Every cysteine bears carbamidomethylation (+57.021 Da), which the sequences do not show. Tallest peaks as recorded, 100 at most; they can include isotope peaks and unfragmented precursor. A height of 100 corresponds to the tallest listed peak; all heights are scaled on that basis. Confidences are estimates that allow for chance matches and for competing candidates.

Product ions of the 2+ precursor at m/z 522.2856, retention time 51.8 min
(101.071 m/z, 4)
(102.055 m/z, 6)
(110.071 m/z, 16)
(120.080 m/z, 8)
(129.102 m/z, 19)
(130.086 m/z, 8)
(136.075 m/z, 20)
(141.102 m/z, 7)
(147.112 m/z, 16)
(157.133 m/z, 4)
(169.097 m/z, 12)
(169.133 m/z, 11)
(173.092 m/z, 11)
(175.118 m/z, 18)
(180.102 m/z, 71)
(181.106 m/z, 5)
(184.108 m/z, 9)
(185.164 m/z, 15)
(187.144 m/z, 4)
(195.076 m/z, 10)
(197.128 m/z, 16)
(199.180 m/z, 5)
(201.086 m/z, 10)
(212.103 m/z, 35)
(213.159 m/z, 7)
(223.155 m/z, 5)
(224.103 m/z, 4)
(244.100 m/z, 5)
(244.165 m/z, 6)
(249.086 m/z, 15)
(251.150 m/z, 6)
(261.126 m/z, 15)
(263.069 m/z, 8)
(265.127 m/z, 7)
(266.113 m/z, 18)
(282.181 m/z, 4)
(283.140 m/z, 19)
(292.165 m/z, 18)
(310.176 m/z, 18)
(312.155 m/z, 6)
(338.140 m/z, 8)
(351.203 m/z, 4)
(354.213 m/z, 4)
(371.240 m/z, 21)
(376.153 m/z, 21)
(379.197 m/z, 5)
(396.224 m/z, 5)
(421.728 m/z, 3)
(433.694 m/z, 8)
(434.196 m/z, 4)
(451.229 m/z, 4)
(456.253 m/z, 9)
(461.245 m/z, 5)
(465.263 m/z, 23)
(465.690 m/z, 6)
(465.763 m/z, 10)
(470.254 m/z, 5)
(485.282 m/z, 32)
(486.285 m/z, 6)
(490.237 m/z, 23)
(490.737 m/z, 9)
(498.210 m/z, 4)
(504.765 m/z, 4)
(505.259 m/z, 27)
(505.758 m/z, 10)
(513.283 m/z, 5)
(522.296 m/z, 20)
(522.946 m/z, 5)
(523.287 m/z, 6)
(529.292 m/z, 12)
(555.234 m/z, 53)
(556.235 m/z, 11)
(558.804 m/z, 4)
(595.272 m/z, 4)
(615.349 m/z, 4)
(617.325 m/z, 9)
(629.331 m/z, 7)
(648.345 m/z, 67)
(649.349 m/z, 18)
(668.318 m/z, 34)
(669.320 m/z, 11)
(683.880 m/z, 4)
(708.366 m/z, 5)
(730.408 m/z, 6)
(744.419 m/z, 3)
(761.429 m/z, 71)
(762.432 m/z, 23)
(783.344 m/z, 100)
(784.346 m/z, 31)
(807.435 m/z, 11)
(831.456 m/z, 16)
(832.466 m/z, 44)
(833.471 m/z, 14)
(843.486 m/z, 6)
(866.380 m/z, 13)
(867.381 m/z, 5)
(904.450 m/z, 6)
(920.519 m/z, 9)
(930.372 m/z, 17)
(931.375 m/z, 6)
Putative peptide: NPALYNPVR (very strong, 99%)
Chemical formula: C47H74N14O13 | Precursor mass error: +0.6 ppm | Intensity explained: 34% | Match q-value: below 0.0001 | Neutral mass: 1042.557 Da
Peak assignments: 136.075 Y immonium, 175.118 y1+, 184.108 a2+, 195.076 b2-NH3+, 212.103 b2+, 265.127 b3-H2O+, 266.113 b3-NH3+, 282.181 PAL internal, 283.140 b3+, 354.213 y3-NH3+, 371.240 y3+, 379.197 b4-NH3+, 396.224 b4+, 465.263 y8++, 465.763 y8++ isotope, 485.282 y4+, 486.285 y4+ isotope, 513.283 prec-H2O++, 648.345 y5+, 649.349 y5+ isotope, 761.429 y6+, 762.432 y6+ isotope, 832.466 y7+, 833.471 y7+ isotope
Likely also present: LM[+15.9949]DIGCYR, charge 2, m/z 522.24; its peaks: 261.126 b2+, 376.153 b3+, 498.210 y3+, 555.234 y4+, 668.318 y5+, 783.344 y6+

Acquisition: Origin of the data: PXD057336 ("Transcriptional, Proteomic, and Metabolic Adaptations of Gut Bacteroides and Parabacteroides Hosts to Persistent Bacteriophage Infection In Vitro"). The protease used was trypsin. Instrument = Orbitrap Exploris 480; fragmentation = HCD.